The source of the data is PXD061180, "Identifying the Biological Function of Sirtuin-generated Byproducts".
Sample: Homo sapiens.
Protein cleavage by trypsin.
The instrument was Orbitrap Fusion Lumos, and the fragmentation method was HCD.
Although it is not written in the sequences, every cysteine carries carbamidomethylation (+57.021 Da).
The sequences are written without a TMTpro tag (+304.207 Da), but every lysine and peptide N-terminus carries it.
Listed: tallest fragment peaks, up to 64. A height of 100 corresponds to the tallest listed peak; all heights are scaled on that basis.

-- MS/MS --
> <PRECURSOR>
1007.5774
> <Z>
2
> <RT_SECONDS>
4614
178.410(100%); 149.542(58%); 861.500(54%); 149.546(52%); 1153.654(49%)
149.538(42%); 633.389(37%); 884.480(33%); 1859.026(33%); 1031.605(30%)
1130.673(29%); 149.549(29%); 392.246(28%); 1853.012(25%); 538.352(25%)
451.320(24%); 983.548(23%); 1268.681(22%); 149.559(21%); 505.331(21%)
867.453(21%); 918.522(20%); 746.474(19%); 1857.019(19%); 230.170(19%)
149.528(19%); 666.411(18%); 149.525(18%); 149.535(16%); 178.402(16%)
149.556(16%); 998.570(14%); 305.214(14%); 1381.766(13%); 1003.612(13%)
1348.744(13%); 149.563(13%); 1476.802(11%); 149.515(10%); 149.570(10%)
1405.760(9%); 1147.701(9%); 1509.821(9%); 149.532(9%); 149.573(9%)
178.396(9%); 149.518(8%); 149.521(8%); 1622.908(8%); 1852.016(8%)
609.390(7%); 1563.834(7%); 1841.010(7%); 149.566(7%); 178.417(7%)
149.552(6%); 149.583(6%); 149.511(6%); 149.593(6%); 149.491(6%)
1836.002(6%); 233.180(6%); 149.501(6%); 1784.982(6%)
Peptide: SIQLDGLVW(+31.99)GASK (fairly confident)
PTMs: dioxidation on W9
Intensity explained: 47%
Bond coverage: 12 of 12
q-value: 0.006
From protein: Elongation factor 1-delta (EEF1D, P29692)
Taxon: Homo sapiens
Observed mass: 2013.140 Da
What each peak is: 305.214 = intact tag; 392.246 = b1+; 451.320 = y1+; 505.331 = b2+; 538.352 = y2+; 609.390 = y3+; 633.389 = b3+; 666.411 = y4+; 746.474 = b4+; 861.500 = b5+; 867.453 = y5-NH3+; 884.480 = y5+; 918.522 = b6+; 983.548 = y6+; 998.570 = prec-H2O++; 1003.612 = a7+; 1031.605 = b7+; 1130.673 = b8+; 1153.654 = y8+; 1268.681 = y9+; 1348.744 = b9+; 1381.766 = y10+; 1405.760 = b10+; 1476.802 = b11+; 1509.821 = y11+; 1563.834 = b12+; 1622.908 = y12+